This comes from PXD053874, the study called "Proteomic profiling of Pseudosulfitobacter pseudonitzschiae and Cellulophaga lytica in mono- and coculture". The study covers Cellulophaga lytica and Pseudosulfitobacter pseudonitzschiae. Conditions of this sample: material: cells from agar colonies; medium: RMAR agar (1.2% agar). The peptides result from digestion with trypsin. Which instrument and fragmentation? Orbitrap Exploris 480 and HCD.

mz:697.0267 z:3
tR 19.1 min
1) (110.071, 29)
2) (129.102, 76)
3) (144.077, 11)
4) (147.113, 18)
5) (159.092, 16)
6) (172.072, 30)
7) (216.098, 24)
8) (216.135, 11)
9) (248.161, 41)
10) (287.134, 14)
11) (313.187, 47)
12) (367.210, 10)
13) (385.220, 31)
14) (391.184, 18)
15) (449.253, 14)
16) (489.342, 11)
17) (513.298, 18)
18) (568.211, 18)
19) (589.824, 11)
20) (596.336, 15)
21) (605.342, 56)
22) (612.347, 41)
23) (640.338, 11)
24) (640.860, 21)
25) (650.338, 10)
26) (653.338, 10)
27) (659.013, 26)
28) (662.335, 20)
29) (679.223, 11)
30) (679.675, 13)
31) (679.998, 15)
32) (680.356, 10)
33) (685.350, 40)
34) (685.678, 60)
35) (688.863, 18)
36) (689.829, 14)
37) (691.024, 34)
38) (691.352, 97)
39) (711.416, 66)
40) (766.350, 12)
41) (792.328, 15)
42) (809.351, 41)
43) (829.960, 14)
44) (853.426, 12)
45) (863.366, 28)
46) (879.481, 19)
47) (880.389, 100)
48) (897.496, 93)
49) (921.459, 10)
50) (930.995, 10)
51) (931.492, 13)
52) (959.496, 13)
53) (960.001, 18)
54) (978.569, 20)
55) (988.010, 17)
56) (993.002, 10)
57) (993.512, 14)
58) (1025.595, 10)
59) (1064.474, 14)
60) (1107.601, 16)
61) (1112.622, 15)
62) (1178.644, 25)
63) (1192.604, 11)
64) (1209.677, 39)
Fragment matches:
  110.071 imm(H)
  129.102 y1-18
  144.077 a2
  147.113 y1
  159.092 imm(W)
  172.072 b2
  216.135 int(SK)
  248.161 y2
  313.187 int(QIA)
  367.210 y3-18
  385.220 y3
  449.253 y7^2
  513.298 y8^2
  568.211 b6
  596.336 y10-18^2
  605.342 y10^2
  612.347 y5
  640.860 y11^2
  659.013 y18^3
  689.829 b13^2
  691.024 prec-18^3
  691.352 prec-17^3
  711.416 y6
  792.328 b8-17
  809.351 b8
  829.960 y14^2
  863.366 b9-17
  879.481 y7-18
  880.389 b9
  897.496 y7
  921.459 b17^2
  930.995 y16^2
  931.492 y16^2 M+1
  959.496 y17^2
  960.001 y17^2 M+1
  988.010 y18^2
  1025.595 y8
  1064.474 b11
  1112.622 y9
  1209.677 y10
Peptide call: NGGSDHQIAPSKWVNIHTK
Probability correct: 0.99
Not ruled out: -
Modified residues: none | Formula: C91H141N29O28 | Error: +3.9 ppm | Intensity explained: 74% | Cleavages seen: 15 of 18 | Source protein: Cellulase (Celly_0304, F0RHN0) | Taxon: Cellulophaga lytica | Precursor neutral mass: 2088.058 Da
Further peaks fit a co-eluting peptide: TNAENEFVTIKK/2 at m/z 697.37, with b2 216.098, b3 287.134, y4 489.342, y8 978.569, y9 1107.601, y10 1178.644